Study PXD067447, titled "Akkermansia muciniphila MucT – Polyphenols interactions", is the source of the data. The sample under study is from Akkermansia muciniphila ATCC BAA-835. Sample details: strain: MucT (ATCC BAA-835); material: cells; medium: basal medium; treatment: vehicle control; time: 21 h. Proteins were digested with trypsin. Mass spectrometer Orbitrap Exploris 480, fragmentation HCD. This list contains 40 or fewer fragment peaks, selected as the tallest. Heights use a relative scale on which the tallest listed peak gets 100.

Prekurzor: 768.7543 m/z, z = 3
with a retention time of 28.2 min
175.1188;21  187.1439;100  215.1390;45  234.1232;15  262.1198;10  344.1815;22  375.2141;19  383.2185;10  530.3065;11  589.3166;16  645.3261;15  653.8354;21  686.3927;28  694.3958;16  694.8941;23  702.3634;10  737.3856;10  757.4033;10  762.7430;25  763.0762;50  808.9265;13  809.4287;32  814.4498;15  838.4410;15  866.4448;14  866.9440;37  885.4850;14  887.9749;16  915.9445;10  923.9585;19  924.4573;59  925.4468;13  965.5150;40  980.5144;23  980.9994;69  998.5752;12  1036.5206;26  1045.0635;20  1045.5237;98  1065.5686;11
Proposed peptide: FARPHRPSVEELAQGVLAGNR (prob. 90%)
Precursor mass error: +7.1 ppm; Cleavages seen: 10 of 20; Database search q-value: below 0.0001; Protein: LAO/AO transport system ATPase (Amuc_2020, B2UP59); Protein positions: 6-26; Order taken from the database: F1-R3, P4-R6, P7-E10, L17-N20
Explained peaks:
m/z 175.1188: y1
m/z 530.3065: y5
m/z 686.3927: y7
m/z 814.4498: y8
m/z 885.4850: y9
m/z 998.5752: y10
m/z 965.5150: y18^2
m/z 375.2141: b3
m/z 383.2185: b6^2
m/z 589.3166: b10^2
m/z 653.8354: b11^2
m/z 838.4410: b15^2
m/z 887.9749: b16^2
m/z 1065.5686: b20^2
m/z 645.3261: b11-NH3^2
m/z 737.3856: b13-NH3^2
m/z 762.7430: parent-H2O^3
m/z 763.0762: parent-NH3^3